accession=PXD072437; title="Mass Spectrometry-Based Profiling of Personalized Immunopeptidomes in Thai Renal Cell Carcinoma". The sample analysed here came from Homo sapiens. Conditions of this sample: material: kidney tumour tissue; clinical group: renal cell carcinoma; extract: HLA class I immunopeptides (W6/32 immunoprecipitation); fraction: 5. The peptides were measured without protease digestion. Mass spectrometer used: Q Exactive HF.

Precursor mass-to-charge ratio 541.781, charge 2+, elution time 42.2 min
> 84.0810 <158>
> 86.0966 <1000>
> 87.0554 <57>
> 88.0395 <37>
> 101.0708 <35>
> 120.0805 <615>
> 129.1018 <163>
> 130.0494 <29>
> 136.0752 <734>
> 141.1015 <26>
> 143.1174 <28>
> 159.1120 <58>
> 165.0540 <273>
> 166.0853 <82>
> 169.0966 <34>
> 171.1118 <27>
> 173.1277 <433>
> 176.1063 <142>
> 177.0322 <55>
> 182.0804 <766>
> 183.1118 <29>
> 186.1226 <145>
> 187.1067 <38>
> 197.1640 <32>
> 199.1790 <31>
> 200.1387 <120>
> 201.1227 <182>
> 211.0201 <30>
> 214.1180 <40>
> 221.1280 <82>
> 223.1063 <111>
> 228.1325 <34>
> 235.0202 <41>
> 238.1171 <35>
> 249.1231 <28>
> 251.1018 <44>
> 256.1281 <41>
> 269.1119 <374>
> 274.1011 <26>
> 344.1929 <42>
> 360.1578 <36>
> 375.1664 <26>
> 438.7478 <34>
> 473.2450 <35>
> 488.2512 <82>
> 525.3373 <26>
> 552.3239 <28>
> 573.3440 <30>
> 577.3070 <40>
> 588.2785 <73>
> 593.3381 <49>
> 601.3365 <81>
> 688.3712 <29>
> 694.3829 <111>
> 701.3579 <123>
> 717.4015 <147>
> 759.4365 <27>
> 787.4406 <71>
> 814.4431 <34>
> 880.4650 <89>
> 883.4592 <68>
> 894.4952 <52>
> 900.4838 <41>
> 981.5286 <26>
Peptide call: NVKMDILSY [confident, 99%]
PTMs: none | Formula: C48H79N11O15S | Source protein: Glutathione peroxidase 3 (GPX3, P22352) | Observed mass: 1081.547 Da | Order not fixed by the main ion series: N1-V2, K3-D5
Fragment matches:
ion	m/z
K-NH3 immonium	84.0810
L/I immonium	86.0966
a1	87.0554
D immonium	88.0395
Y immonium	136.0752
LS-CO internal	173.1277
y1	182.0804
LS-H2O internal	183.1118
a2	186.1226
LS internal	201.1227
b2	214.1180
y2-H2O	251.1018
y2	269.1119
MDI internal	360.1578
KMD internal	375.1664
MDIL internal	473.2450
KMDI internal	488.2512
b5	588.2785
b6	701.3579
b7	814.4431
b8-H2O	883.4592